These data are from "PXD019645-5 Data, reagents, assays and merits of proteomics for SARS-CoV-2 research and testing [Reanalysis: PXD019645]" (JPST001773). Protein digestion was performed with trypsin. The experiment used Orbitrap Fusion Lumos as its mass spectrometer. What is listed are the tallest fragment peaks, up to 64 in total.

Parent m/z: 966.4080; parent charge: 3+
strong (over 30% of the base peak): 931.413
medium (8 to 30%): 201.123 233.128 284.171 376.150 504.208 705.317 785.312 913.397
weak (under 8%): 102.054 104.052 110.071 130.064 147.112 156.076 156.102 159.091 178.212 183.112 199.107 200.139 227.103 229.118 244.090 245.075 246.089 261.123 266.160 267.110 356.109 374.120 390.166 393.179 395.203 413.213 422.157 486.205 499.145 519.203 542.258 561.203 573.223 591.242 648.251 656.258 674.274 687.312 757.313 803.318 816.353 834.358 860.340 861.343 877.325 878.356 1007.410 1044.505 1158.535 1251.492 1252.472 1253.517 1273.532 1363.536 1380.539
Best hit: DLPYDQSTWEEDEMNIPEYEEHK (high, 90%)
Chemical formula: C126H177N29O48S
Calculated monoisotopic mass: 2896.2021 Da
Precursor mass error: +0.0 ppm
Matched intensity: 81%
Cleavages seen: 10 of 22
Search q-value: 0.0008
Observed mass: 2896.202 Da
Order not shown by the fragments: D1-L2, P3-M14
Peak labels: 147.11 y1+, 284.17 y2+, 413.21 y3+, 542.26 y4+, 705.32 y5+, 834.36 y6+, 931.41 y7+, 1044.51 y8+, 1158.54 y9+, 229.12 b2+, 266.16 y2-H2O+, 395.20 y3-H2O+, 687.31 y5-H2O+, 816.35 y6-H2O+, 913.40 y7-H2O+, 201.12 a2+, 199.11 internal PE-CO, 227.10 internal PE, 233.13 internal PY-CO, 244.09 internal DQ, 245.08 internal ED, 246.09 internal MN, 261.12 internal PY, 267.11 internal EH, 356.11 internal EED-H2O, 374.12 internal EED, 376.15 internal PYD, 390.17 internal PEY, 422.16 internal EYE, 504.21 internal PYDQ, 591.24 internal PYDQS, 648.25 internal PEYEE, 785.31 internal PEYEEH, 102.05 Imm-E, 104.05 Imm-M, 110.07 Imm-H, 159.09 Imm-W